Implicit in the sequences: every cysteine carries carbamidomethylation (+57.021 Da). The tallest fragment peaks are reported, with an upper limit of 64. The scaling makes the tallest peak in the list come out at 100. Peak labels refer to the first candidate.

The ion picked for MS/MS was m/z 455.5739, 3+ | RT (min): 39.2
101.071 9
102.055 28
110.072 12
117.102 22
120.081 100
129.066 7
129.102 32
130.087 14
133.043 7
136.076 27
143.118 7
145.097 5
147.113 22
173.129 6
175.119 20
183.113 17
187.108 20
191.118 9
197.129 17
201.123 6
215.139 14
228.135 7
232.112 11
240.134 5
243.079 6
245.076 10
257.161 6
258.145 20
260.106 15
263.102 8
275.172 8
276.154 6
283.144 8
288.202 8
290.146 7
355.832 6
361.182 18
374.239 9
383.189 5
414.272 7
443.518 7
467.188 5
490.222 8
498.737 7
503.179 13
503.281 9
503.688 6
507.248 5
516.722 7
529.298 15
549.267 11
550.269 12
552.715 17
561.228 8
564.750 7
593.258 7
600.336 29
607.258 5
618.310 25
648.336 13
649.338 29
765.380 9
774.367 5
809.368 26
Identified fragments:
  147.113 y1
  275.172 y2
  374.239 y3
  503.281 y4
  618.310 y5
  765.380 y6
  383.189 y6²⁺
  529.298 b5
  600.336 b6
  129.102 y1-H2O
  130.087 y1-NH3
  257.161 y2-H2O
  258.145 y2-NH3
  101.071 immonium Q
  102.055 immonium E
  120.081 immonium F
Rank 1: KLETGAFDEVQK 99%
PTMs: none | Chemical formula: C60H97N15O21 | Theoretical neutral mass: 1363.6983 Da | Mass error: +1.1 ppm | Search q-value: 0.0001 | From protein: Uncharacterized protein (GL50803_00137641, A8BVA5) | Position in protein: 447-458 | Organism: Giardia intestinalis | Residues the ladder does not order: K1-G5

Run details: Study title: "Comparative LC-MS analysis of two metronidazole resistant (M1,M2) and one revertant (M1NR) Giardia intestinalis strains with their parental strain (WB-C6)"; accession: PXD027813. The sample was prepared from Giardia lamblia ATCC 50803. Proteomic comparison of two UV-mutagenesis-derived, in vitro selected metronidazole-resistant Giardia intestinalis lines (M1, M2) and a spontaneous sensitive revertant (M1NR) with their parental line WB-C6, to find changes underlying metronidazole resistance. Four replicates per line were grown without metronidazole; M1 was also grown with 20 µM metronidazole. Sample details: material: trophozoite cells; medium: TYI-S-33; strain: WB-C6; genotype: parental, metronidazole sensitive. The peptides result from digestion with trypsin. Fragmentation by HCD; spectra measured on Q Exactive Plus.